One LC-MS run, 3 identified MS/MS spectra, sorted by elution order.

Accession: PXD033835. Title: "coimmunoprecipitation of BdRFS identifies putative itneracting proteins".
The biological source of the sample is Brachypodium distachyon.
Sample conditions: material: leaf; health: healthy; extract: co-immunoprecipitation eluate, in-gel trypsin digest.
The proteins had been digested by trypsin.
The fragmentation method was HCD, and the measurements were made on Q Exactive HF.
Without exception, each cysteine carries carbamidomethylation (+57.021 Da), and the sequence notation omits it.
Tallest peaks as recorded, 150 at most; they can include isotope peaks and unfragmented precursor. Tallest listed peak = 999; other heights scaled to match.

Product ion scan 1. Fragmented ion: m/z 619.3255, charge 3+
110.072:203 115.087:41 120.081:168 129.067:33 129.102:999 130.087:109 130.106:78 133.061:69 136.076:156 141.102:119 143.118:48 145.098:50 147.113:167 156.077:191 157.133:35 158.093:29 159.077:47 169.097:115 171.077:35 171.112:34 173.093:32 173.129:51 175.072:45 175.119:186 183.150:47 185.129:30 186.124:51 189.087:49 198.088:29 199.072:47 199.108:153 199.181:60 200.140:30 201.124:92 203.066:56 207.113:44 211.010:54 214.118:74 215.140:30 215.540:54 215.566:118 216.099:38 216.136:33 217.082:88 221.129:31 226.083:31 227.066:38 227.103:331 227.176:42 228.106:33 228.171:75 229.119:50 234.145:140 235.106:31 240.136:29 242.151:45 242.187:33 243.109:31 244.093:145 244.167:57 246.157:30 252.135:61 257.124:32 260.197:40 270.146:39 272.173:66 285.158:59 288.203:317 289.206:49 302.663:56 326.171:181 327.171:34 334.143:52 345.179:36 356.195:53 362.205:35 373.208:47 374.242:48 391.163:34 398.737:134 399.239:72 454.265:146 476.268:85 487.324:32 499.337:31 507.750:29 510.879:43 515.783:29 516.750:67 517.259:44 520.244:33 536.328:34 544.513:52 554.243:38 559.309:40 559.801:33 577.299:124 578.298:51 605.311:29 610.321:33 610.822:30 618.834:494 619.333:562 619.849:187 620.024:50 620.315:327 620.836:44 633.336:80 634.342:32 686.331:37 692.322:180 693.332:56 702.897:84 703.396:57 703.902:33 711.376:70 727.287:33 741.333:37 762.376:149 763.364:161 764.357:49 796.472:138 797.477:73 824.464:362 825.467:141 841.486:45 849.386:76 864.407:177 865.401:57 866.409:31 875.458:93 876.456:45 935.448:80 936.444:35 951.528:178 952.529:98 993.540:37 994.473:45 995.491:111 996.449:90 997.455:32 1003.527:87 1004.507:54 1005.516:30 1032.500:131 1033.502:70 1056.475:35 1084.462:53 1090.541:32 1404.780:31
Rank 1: LSQREPLPATADSSDLR (99%)
Fragment matches: 158.093 [y1-NH3]; 173.129 [a2]; 175.119 [y1]; 201.124 [b2]; 234.145 [b4-H2O^2]; 252.135 [int PAT-H2O]; 270.146 [int PAT]; 288.203 [y2]; 289.206 [y2 isotope]; 356.195 [b6^2]; 507.750 [y10-H2O^2]; 516.750 [y10^2]; 577.299 [y5]; 578.298 [y5 isotope]; 692.322 [y6]; 693.332 [y6 isotope]; 711.376 [b6]; 763.364 [y7]; 796.472 [a7]; 797.477 [a7 isotope]; 824.464 [b7]; 825.467 [b7 isotope]; 864.407 [y8]; 935.448 [y9]; 936.444 [y9 isotope]; 1032.500 [y10]; 1033.502 [y10 isotope]

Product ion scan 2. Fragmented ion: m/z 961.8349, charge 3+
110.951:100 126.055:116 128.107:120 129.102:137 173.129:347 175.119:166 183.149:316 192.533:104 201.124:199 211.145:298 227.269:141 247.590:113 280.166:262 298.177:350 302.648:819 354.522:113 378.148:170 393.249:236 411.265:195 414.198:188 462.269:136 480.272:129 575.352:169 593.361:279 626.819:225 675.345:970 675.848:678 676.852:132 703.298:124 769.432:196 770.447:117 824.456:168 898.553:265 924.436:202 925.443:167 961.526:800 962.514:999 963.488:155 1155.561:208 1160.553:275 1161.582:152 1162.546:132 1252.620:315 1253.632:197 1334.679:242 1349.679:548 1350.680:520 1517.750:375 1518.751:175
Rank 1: SLPISLPSQTPSSAPAPPPSSDLGSSHIR (90%)
Fragment matches: 173.129 [a2]; 175.119 [y1]; 183.149 [int LP-CO]; 201.124 [b2]; 211.145 [int LP]; 280.166 [b3-H2O]; 298.177 [b3]; 393.249 [b4-H2O]; 411.265 [b4]; 414.198 [int PSQT]; 593.361 [b6-H2O]; 626.819 [y12^2]; 675.345 [y13^2]; 675.848 [y13^2 isotope]; 769.432 [y7]; 1155.561 [y11]; 1252.620 [y12]; 1253.632 [y12 isotope]; 1349.679 [y13]; 1350.680 [y13 isotope]

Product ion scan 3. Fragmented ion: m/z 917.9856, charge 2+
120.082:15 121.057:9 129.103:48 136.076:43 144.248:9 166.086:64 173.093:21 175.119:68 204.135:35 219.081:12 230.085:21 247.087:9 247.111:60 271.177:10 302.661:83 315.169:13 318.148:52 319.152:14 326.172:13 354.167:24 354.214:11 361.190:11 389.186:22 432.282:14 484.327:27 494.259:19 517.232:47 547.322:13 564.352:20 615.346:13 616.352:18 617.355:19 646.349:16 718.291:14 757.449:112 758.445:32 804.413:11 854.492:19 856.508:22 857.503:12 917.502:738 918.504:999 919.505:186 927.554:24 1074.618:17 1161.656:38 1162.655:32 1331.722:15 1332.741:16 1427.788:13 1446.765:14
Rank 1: VM[+15.9949]AADGLSFAVPIDSVVK (99%)
Fragment matches: 120.082 [imm F]; 129.103 [y1-H2O]; 247.111 [b2]; 318.148 [b3]; 319.152 [b3 isotope]; 326.172 [int PID]; 361.190 [a4]; 389.186 [b4]; 432.282 [y4]; 757.449 [y7]; 856.508 [y8]; 927.554 [y9]; 1074.618 [y10]; 1161.656 [y11]; 1162.655 [y11 isotope]; 1446.765 [y14]